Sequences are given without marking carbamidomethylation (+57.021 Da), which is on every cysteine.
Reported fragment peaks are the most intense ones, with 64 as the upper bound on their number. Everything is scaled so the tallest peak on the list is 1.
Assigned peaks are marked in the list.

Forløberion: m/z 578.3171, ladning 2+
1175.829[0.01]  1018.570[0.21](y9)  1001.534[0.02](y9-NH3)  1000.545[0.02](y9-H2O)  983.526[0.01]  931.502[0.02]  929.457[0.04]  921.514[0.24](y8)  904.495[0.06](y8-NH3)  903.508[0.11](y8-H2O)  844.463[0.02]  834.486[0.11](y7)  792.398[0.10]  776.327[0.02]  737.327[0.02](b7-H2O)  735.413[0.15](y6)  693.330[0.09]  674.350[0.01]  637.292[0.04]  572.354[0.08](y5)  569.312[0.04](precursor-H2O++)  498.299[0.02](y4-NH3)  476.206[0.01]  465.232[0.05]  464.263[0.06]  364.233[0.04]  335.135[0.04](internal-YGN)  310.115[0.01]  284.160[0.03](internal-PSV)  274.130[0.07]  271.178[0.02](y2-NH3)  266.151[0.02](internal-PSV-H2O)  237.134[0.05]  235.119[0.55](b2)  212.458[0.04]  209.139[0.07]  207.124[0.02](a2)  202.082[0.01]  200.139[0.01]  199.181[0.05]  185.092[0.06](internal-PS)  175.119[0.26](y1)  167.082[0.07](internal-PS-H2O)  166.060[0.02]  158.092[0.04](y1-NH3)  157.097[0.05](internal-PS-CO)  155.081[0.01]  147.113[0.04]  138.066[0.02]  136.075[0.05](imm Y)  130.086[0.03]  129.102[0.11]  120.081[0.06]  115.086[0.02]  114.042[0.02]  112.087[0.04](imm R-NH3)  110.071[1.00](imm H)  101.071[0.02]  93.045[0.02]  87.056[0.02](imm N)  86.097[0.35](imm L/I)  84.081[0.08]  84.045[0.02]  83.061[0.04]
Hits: {"HPSVYGNLLR": "99%"}
Modifications: none | Mass error: +0.0 ppm | Share of listed intensity explained: 73% | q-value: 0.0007 | Precursor neutral mass: 1154.620 Da

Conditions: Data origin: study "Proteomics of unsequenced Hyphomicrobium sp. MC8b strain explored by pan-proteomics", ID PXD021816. Sample from Hyphomicrobium sp. MC8b. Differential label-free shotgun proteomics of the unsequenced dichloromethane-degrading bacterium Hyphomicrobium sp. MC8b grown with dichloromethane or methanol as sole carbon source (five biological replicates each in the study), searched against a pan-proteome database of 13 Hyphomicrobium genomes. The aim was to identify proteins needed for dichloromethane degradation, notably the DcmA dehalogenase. Sample details: strain: MC8b; material: cells; medium: mineral minimal medium; time: exponential phase; genome: PRJEB40967. Digested with trypsin. Mass spectrometer used: Q Exactive HF.